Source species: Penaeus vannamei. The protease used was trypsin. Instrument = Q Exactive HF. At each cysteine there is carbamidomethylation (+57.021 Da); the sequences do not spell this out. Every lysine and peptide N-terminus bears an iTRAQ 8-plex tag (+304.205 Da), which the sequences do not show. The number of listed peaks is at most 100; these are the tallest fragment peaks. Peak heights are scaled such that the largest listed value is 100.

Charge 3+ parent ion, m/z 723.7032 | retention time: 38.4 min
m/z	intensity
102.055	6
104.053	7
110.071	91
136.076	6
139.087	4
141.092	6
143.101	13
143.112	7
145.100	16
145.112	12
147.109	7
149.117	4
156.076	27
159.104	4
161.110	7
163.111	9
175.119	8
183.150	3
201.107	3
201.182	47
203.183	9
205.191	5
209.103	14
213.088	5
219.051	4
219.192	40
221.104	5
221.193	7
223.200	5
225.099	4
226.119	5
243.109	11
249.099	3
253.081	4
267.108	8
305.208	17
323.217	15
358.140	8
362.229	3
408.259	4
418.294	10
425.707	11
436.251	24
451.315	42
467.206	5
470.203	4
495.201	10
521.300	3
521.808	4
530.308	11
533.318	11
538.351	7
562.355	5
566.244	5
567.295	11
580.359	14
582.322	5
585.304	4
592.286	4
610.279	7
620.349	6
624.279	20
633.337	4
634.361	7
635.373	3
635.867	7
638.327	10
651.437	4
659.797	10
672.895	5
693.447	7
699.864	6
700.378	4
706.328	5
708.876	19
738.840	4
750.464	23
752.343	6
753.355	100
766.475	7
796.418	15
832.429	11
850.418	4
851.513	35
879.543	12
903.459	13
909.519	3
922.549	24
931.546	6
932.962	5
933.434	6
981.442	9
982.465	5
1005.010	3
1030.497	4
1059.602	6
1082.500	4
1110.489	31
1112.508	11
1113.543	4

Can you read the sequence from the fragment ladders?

Precursor m/z 723.7032, charge 3+, neutral mass 2168.088 Da.

y series, C-terminal residue first, counted from water plus a proton (19.018):
y1 451.315: +432.297 = K(+304.21)
y2 580.359: +129.044 = E
y3 693.447: +113.088 = L/I
y4 750.464: +57.017 = G
y5 851.513: +101.049 = T
y6 922.549: +71.036 = A
y7 1059.602: +137.053 = H
From the last y ion to the intact peptide (MH+): 1109.49 = an open gap

b ladder from the N-terminus, baseline proton = 1.007:
b1 436.251: +435.244 = M with the terminal +304.21
b2 567.295: +131.044 = M
b3 638.327: +71.032 = A
b4 753.355: +115.028 = D
b5 850.418: +97.063 = P
b6 981.442: +131.024 = M
b7 1110.489: +129.047 = E

Answer: the peptide is MMADPMEHATGLEK, with calculated mass 2168.089 Da. The masses do not tell L from I, so that choice is not read from the ladders.

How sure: near certain
Assignments:
102.055	E immonium
104.053	M immonium
110.071	H immonium
209.103	internal HA
213.088	internal DP
249.099	internal EH-H2O
267.108	internal EH
358.140	internal PME
408.259	a1
436.251	b1
451.315	y1
495.201	internal PMEH
521.300	y7-H2O++
530.308	y7++
562.355	y2-H2O
567.295	b2
580.359	y2
624.279	b8++
638.327	b3
659.797	b9++
693.447	y3
699.864	y10-H2O++
708.876	y10++
738.840	b11++
750.464	y4
753.355	b4
850.418	b5
851.513	y5
922.549	y6
981.442	b6
1059.602	y7
1082.500	a7
1110.489	b7